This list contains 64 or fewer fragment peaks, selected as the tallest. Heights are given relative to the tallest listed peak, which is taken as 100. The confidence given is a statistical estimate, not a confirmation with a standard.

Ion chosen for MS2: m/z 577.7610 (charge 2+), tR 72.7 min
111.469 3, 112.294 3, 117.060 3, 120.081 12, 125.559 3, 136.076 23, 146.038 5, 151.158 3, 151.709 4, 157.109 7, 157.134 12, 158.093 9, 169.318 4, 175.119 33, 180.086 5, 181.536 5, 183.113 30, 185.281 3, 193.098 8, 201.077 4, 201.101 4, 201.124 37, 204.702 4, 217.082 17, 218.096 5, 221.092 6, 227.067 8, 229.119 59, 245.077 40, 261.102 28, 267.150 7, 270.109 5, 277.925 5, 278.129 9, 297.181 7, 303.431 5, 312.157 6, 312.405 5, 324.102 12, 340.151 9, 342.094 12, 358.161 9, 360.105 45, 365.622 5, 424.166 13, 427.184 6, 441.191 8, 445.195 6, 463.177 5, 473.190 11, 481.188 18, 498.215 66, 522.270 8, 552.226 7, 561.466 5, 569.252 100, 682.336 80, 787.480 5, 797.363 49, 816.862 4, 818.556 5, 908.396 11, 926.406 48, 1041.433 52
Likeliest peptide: LDEDLAGYCR
P(correct): 99%
Mods: none
Chemical formula: C48H75N13O18S
Mass error: +0.1 ppm
Explained intensity: 81%
Measured neutral mass: 1153.507 Da
Residues whose order the peaks leave open: none
Ions assigned: 175.119 [y1] | 278.129 [y2] | 441.191 [y3] | 498.215 [y4] | 569.252 [y5] | 682.336 [y6] | 797.363 [y7] | 926.406 [y8] | 1041.433 [y9] | 229.119 [b2] | 358.161 [b3] | 473.190 [b4] | 157.109 [y1-18] | 158.093 [y1-17] | 261.102 [y2-17] | 424.166 [y3-17] | 481.188 [y4-17] | 552.226 [y5-17] | 908.396 [y8-18] | 340.151 [b3-18] | 201.124 [a2] | 445.195 [a4] | 193.098 [internal GY-28] | 217.082 [internal DE-28] | 221.092 [internal GY] | 227.067 [internal DE-18] | 245.077 [internal DE] | 324.102 [internal GYC] | 342.094 [internal DED-18] | 360.105 [internal DED] | 136.076 [Y immonium]

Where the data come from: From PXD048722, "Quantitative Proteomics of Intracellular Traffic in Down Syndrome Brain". The sample material stems from Mus musculus. Enzymatic digestion was performed using trypsin. Which instrument? Orbitrap Fusion.